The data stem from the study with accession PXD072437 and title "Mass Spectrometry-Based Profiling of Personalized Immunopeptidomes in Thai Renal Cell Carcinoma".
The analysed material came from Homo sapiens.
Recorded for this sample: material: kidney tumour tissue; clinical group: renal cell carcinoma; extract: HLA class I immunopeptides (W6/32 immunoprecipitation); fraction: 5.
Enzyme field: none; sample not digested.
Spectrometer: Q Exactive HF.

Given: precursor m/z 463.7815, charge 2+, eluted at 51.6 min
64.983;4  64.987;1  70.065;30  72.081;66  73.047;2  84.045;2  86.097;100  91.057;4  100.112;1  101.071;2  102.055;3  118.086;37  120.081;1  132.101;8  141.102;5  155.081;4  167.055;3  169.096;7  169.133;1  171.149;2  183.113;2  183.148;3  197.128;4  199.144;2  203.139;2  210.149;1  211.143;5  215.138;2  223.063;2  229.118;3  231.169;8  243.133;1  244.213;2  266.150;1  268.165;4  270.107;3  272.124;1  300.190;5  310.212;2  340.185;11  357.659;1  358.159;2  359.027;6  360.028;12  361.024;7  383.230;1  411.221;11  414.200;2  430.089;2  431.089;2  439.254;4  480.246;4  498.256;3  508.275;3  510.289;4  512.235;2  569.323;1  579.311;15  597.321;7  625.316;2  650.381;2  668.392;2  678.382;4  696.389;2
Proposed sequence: VPLEASVLV
Confidence: 99%
PTMs: none
Precursor mass error: +0.0 ppm
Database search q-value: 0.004
From protein: Basement membrane-specific heparan sulfate proteoglycan core protein (HSPG2, P98160)
Protein's organism: Homo sapiens
Residues the ladder does not order: V1-P2
Ions assigned: immonium P 70.065 | immonium V 72.081 | immonium E-H2O 84.045 | immonium L/I 86.097 | immonium E 102.055 | y1 118.086 | a2 169.133 | int PL-CO 183.148 | b2 197.128 | int PL 211.143 | int LE-CO 215.138 | y2 231.169 | int LE 243.133 | int SVL 300.190 | b3 310.212 | int PLE 340.185 | int PLEA 411.221 | b4 439.254 | int PLEAS 498.256 | b5 510.289 | a6 569.323 | b6-H2O 579.311 | b6 597.321 | a7 668.392 | b7-H2O 678.382 | b7 696.389